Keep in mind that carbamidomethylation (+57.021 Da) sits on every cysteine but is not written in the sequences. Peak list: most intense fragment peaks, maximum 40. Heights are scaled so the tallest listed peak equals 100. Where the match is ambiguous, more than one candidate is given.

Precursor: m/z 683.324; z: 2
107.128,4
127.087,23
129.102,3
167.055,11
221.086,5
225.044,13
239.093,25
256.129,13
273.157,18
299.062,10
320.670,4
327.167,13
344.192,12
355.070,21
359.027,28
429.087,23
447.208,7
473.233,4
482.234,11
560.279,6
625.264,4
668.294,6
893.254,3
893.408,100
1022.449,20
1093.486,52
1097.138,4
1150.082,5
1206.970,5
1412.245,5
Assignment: TK[Carbamyl]AEPQADGSYR
Conf.: tentative
Other possibilities: -
Neutral mass: 1364.633 Da
Matched peaks:
y4 482.234
y6 668.294
y8 893.408
y8^2 447.208
y9 1022.449
y10 1093.486
b2 273.157
b3 344.192
b4 473.233
b2-NH3 256.129
b3-NH3 327.167

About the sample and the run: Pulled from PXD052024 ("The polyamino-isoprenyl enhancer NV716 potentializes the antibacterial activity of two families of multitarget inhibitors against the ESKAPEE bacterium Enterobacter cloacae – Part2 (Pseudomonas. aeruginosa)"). The analysed material came from Pseudomonas aeruginosa BWHPSA046. Digested with trypsin. The mass spectrometer was Q Exactive Plus. Fragment m/z values are singly charged equivalents where a charge could be assigned, and as recorded otherwise.